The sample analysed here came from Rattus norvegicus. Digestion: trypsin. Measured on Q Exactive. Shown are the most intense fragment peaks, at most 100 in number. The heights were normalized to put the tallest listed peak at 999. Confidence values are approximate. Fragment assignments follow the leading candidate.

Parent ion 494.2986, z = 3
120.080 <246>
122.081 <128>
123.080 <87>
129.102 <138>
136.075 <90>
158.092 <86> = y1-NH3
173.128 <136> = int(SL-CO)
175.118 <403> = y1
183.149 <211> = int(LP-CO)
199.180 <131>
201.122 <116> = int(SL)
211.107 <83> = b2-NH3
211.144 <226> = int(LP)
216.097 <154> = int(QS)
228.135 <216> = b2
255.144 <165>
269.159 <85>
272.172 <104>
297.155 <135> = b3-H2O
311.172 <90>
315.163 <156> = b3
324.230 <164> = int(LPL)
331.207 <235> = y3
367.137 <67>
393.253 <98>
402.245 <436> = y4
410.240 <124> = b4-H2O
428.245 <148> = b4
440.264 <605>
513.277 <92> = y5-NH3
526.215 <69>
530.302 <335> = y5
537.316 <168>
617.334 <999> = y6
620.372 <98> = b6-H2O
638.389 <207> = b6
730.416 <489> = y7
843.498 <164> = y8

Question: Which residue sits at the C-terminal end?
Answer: Arginine, i.e. R.

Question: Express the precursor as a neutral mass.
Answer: The calculation (m/z − 1.00728) × 3 returns 1479.874 Da.

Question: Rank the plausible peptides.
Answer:
1. VQSLPLLLSQAGVR [99%]

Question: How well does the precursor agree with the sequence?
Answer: The calculated value is m/z 494.2997, and the resulting error is -2.3 ppm.